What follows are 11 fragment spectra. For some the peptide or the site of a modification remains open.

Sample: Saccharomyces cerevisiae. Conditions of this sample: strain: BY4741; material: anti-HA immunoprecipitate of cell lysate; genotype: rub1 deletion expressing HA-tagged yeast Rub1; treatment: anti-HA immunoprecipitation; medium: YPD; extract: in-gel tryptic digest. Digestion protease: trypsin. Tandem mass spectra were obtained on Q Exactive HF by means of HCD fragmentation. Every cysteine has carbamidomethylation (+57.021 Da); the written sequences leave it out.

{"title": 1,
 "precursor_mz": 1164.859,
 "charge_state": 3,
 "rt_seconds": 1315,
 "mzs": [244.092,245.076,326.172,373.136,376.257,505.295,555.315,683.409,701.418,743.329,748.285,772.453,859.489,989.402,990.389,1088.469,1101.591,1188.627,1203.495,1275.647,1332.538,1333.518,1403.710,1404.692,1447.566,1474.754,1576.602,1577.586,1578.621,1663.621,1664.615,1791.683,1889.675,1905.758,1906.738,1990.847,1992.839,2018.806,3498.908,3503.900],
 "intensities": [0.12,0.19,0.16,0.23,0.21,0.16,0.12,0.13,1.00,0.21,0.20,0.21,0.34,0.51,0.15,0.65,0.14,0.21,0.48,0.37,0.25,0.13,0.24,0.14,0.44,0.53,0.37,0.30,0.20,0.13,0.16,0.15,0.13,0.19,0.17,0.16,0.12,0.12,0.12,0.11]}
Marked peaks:
244.092  b2
245.076  internal-DE
326.172  internal-PVE
373.136  b3
376.257  y3
505.295  y4
555.315  internal-PVETK
683.409  y6-H2O
701.418  y6
743.329  b6
772.453  y7
859.489  y8
989.402  b8
1088.469  b9
1101.591  y10
1188.627  y11
1203.495  b10
1275.647  y12
1332.538  b11
1403.710  y13
1447.566  b12
1474.754  y14
1576.602  b13
1663.621  b14
1664.615  b14+i
1791.683  b15
1905.758  b16
2018.806  b17
Best match: [Acetyl]-SNEVDRMDVDEDESQNIAQSSNQSAPVETKK
Est. probability: 0.99
Alternatives: -
Intensity explained: 81% | Observed mass: 3491.555 Da | Residues whose order the peaks leave open: S1-N2, V4-R6, M7-D8, N22-Q23, P26-V27, T29-K31

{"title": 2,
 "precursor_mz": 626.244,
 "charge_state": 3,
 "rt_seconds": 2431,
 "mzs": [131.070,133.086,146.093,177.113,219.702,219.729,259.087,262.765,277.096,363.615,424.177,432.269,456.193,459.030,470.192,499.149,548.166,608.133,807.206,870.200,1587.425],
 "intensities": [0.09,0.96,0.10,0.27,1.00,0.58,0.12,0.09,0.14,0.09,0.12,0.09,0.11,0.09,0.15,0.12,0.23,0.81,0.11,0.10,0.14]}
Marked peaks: none made
Best match: none found
Observed mass: 1875.710 Da

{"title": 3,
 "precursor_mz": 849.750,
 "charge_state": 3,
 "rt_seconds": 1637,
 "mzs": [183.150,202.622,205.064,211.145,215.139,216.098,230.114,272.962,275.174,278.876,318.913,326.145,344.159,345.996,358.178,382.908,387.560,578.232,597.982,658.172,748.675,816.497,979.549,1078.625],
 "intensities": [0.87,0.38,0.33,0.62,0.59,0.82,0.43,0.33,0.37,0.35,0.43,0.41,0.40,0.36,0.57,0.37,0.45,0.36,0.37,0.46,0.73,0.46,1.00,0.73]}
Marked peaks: none made
Best match: no peptide assigned
Observed mass: 2546.228 Da

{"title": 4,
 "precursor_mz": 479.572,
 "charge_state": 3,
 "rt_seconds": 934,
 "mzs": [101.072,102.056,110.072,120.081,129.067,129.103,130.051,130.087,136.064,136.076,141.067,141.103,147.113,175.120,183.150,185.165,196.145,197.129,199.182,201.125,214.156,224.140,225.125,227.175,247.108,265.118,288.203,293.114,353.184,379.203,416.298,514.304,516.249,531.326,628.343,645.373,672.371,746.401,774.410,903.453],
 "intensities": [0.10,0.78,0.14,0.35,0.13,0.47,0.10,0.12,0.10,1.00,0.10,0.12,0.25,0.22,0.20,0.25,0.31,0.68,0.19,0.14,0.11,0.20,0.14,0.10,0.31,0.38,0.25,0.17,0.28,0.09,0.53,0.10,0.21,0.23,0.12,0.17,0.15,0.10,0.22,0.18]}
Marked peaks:
101.072  a1
102.056  E immonium
129.103  y1-H2O
130.087  y1-NH3
136.076  Y immonium
147.113  y1
214.156  a2
224.140  b2-H2O
225.125  b2-NH3
265.118  internal-EY-CO
293.114  internal-EY
353.184  b3-H2O
416.298  y3
514.304  y4-NH3
516.249  b4-H2O
531.326  y4
628.343  y5-NH3
645.373  y5
774.410  y6
903.453  y7
Best match: QLEYEENDLRK
Est. probability: 0.99
Alternatives: -
Intensity explained: 59% | Observed mass: 1435.694 Da | Residues whose order the peaks leave open: Q1-Y4, L9-R10

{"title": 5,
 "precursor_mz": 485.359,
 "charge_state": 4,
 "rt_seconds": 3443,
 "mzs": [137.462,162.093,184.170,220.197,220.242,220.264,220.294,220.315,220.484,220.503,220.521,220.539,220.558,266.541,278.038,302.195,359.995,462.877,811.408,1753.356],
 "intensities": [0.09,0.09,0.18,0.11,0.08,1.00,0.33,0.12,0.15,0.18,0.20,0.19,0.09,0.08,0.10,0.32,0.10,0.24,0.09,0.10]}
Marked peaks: none made
Best match: not identified
Observed mass: 1937.407 Da

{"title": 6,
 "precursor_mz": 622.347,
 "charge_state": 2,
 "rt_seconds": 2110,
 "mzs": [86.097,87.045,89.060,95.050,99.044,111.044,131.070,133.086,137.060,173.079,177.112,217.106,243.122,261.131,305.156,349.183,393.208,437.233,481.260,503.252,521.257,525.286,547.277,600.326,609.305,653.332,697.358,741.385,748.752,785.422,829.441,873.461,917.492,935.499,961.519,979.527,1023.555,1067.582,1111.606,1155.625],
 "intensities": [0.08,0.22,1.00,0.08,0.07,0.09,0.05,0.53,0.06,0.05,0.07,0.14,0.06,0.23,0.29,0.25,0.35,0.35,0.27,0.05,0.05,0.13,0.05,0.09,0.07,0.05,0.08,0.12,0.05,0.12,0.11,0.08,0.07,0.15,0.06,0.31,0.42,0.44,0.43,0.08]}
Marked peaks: none made
Best match: none found
Observed mass: 1242.679 Da

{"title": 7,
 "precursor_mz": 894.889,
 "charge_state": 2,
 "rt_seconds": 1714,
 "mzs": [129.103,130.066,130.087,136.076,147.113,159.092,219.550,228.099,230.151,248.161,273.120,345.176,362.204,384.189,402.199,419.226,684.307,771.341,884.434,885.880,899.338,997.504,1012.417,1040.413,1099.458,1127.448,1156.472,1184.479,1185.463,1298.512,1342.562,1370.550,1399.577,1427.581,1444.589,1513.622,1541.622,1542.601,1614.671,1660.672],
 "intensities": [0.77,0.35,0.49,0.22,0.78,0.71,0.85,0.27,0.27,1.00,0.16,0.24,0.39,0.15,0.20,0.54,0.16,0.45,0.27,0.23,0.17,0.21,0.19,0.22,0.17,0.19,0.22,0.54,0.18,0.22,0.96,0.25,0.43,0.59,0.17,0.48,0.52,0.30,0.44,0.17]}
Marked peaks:
129.103  y1-H2O
130.087  y1-NH3
136.076  Y immonium
147.113  y1
345.176  y3-NH3
362.204  y3
885.880  precursor-H2O^2
1012.417  a10
1040.413  b10
1399.577  a14
1427.581  b14
Best match: SLDTSSYGNDNMAATNK
Est. probability: 0.35
Alternatives: -
Observed mass: 1787.763 Da

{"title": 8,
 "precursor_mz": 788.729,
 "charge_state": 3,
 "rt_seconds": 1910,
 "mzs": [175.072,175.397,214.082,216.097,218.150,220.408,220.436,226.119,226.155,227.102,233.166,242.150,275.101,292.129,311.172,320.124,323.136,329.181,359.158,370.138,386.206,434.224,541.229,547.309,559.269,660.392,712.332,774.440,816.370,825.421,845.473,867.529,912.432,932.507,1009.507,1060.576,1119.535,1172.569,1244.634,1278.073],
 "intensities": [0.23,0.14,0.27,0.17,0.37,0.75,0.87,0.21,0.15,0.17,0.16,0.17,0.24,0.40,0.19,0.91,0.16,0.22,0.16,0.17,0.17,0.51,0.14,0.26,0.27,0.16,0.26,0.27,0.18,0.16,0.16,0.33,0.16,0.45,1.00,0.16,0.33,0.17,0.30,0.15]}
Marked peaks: none made
Best match: not identified
Observed mass: 2363.165 Da

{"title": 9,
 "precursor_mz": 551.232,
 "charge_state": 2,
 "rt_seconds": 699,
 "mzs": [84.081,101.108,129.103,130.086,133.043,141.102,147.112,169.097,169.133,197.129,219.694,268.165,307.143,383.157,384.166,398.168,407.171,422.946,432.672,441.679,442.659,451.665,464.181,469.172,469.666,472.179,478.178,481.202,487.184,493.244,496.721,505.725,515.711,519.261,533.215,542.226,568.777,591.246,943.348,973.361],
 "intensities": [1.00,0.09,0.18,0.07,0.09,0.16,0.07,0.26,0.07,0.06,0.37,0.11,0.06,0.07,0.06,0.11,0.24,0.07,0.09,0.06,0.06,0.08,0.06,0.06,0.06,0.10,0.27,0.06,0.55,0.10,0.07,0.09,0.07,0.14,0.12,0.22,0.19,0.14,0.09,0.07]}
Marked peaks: none made
Best match: not identified
Observed mass: 1100.449 Da

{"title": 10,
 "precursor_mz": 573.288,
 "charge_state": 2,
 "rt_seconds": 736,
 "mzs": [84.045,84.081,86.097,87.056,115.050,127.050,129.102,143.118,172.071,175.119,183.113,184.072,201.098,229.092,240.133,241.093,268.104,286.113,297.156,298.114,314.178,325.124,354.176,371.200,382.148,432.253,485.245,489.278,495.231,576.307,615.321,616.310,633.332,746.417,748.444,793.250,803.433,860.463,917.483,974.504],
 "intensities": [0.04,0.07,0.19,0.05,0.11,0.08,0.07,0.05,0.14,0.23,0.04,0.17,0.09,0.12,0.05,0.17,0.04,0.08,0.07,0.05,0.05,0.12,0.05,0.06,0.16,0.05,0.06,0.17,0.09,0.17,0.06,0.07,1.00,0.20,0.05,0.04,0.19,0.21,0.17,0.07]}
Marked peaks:
84.045  E-H2O immonium
84.081  K-NH3 immonium
87.056  a1
175.119  y1
201.098  a2
229.092  b2
268.104  b3-H2O
286.113  b3
860.463  y7
917.483  y8
Best match: NNGVKTPEMR
Est. probability: 0.35
Alternatives: -
Observed mass: 1144.561 Da

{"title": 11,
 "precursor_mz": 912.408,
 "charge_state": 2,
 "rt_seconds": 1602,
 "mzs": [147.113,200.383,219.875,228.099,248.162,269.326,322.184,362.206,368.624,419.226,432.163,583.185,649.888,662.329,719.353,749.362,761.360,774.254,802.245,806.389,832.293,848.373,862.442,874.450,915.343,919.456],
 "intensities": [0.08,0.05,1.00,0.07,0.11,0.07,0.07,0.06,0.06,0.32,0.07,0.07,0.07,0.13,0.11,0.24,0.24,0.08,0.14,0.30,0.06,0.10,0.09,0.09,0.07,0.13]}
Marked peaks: none made
Best match: unassigned
Observed mass: 1822.801 Da